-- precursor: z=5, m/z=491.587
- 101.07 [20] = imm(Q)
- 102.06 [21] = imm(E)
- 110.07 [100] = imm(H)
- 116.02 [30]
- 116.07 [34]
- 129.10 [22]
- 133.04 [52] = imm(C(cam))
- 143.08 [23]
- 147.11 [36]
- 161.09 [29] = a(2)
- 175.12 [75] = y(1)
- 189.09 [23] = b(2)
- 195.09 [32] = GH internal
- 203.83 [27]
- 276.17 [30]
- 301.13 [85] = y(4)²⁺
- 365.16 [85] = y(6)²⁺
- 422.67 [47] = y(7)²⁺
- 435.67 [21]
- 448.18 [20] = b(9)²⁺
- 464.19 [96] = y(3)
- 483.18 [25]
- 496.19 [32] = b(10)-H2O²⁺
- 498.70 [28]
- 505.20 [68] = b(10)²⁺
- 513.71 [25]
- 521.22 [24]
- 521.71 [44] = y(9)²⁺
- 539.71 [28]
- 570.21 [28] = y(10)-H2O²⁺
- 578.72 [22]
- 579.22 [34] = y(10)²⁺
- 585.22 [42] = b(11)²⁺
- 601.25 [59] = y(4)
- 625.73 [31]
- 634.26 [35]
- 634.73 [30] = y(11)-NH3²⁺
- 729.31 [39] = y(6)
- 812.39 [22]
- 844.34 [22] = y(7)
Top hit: STGHGGHC(cam)TNC(cam)QDN(-nh3)TDGAHC(cam)ER (confidence 70%)
Measured neutral mass: 2452.899 Da

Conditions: Organism(s): Homo sapiens. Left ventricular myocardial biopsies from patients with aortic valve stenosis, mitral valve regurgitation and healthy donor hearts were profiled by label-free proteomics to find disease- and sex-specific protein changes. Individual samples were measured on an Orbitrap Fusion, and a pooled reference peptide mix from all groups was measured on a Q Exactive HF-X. Recorded for this sample: run type: pooled QC; method: Q Exactive HF-X, label-free data-dependent acquisition, unfractionated. Digestion of the proteins employed trypsin. The spectra were recorded with HCD fragmentation.